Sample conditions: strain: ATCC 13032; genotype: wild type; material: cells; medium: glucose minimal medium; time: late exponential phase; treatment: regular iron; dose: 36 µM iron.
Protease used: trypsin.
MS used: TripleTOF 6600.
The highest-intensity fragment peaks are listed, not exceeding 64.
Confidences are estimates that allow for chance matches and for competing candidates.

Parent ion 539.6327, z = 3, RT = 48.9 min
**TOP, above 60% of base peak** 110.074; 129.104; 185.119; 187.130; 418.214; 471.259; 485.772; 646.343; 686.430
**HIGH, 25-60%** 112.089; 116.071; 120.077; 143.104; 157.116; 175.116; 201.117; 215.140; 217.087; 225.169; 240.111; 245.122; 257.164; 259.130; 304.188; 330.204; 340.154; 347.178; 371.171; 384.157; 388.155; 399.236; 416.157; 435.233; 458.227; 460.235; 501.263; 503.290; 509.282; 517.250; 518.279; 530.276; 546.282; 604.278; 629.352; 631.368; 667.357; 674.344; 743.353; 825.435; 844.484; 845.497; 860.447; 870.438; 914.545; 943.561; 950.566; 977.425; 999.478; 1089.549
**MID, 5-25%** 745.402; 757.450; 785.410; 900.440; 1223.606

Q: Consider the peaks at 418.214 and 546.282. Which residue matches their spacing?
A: The two peaks differ by 128.068; this matches glutamine (Q), residue mass 128.059.

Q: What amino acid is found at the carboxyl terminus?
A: Arginine, R.

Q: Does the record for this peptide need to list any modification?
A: None to report.

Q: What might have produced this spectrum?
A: RFGGQQVSAGEILVR
Probability correct: 99%

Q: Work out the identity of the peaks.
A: 646.343 (a6) | 686.430 (y6) | 418.214 (b4) | 175.116 (y1) | 257.164 (y2-17) | 546.282 (b5) | 943.561 (y9) | 844.484 (y8) | 674.344 (b6) | 860.447 (b8) | 757.450 (y7)

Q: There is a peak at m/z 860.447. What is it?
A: The ion b8 gives the peak at m/z 860.447; it corresponds to the first 8 residues (RFGGQQVS), charge 1+.

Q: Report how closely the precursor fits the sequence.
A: Referenced to the computed m/z of 539.6338, the error is -2.0 ppm.